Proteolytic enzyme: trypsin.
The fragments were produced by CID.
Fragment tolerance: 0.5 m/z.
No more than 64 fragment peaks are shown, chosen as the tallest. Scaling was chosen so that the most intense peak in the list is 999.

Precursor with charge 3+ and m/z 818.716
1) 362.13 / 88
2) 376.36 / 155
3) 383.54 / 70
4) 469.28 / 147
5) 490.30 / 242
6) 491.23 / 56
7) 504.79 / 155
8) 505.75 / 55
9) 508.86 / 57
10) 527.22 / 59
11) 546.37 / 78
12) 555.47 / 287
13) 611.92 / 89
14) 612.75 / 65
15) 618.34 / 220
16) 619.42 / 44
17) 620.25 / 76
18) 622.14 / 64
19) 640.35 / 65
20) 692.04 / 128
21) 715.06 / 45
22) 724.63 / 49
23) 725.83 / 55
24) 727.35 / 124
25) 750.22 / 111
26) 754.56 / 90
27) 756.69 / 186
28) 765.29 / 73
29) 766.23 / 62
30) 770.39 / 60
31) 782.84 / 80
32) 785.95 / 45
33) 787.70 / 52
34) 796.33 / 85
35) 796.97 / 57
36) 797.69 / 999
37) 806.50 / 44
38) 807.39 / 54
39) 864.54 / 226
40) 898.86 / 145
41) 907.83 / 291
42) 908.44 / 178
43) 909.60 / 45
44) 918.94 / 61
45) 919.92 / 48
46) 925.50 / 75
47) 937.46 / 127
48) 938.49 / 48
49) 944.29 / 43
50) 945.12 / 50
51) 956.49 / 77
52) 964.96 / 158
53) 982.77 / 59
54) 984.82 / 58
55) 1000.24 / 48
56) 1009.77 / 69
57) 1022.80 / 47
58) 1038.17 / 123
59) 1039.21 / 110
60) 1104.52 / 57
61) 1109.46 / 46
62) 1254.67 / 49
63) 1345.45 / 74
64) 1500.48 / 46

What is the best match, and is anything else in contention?
DTYFLSSEEC(+57.02)ITAGDFQNK(+229.16) - 99%

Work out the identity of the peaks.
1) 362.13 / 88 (b(3)-H2O+)
2) 376.36 / 155 (y(1)+)
3) 383.54 / 70 (unassigned)
4) 469.28 / 147 (y(6)++)
5) 490.30 / 242 (y(2)+)
6) 491.23 / 56 (y(2)+ isotope)
7) 504.79 / 155 (y(7)++)
8) 505.75 / 55 (unassigned)
9) 508.86 / 57 (unassigned)
10) 527.22 / 59 (b(4)+)
11) 546.37 / 78 (unassigned)
12) 555.47 / 287 (y(8)++)
13) 611.92 / 89 (y(9)++)
14) 612.75 / 65 (unassigned)
15) 618.34 / 220 (y(3)+)
16) 619.42 / 44 (y(3)+ isotope)
17) 620.25 / 76 (unassigned)
18) 622.14 / 64 (unassigned)
19) 640.35 / 65 (b(5)+)
20) 692.04 / 128 (y(10)++)
21) 715.06 / 45 (unassigned)
22) 724.63 / 49 (unassigned)
23) 725.83 / 55 (unassigned)
24) 727.35 / 124 (b(6)+)
25) 750.22 / 111 (b(13)-H2O++)
26) 754.56 / 90 (unassigned)
27) 756.69 / 186 (y(11)++)
28) 765.29 / 73 (y(4)+)
29) 766.23 / 62 (unassigned)
30) 770.39 / 60 (unassigned)
31) 782.84 / 80 (unassigned)
32) 785.95 / 45 (unassigned)
33) 787.70 / 52 (unassigned)
34) 796.33 / 85 (b(7)-H2O+)
35) 796.97 / 57 (unassigned)
36) 797.69 / 999 (unassigned)
37) 806.50 / 44 (unassigned)
38) 807.39 / 54 (unassigned)
39) 864.54 / 226 (y(13)++)
40) 898.86 / 145 (y(14)-H2O++)
41) 907.83 / 291 (y(14)++)
42) 908.44 / 178 (unassigned)
43) 909.60 / 45 (unassigned)
44) 918.94 / 61 (b(16)++)
45) 919.92 / 48 (unassigned)
46) 925.50 / 75 (unassigned)
47) 937.46 / 127 (y(6)+)
48) 938.49 / 48 (y(6)+ isotope)
49) 944.29 / 43 (unassigned)
50) 945.12 / 50 (unassigned)
51) 956.49 / 77 (unassigned)
52) 964.96 / 158 (y(15)++)
53) 982.77 / 59 (unassigned)
54) 984.82 / 58 (unassigned)
55) 1000.24 / 48 (unassigned)
56) 1009.77 / 69 (unassigned)
57) 1022.80 / 47 (unassigned)
58) 1038.17 / 123 (y(16)++)
59) 1039.21 / 110 (unassigned)
60) 1104.52 / 57 (unassigned)
61) 1109.46 / 46 (y(8)+)
62) 1254.67 / 49 (unassigned)
63) 1345.45 / 74 (b(11)+)
64) 1500.48 / 46 (unassigned)

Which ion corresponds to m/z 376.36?
The identity of the m/z 376.36 peak is y(1)+: the last residue (K), charge 1+.

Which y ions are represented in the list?
y1, y2, y3, y4, y6, y7, y8, y9, y10, y11, y13, y14, y15 and y16.

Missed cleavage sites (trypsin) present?
Missed sites: 0.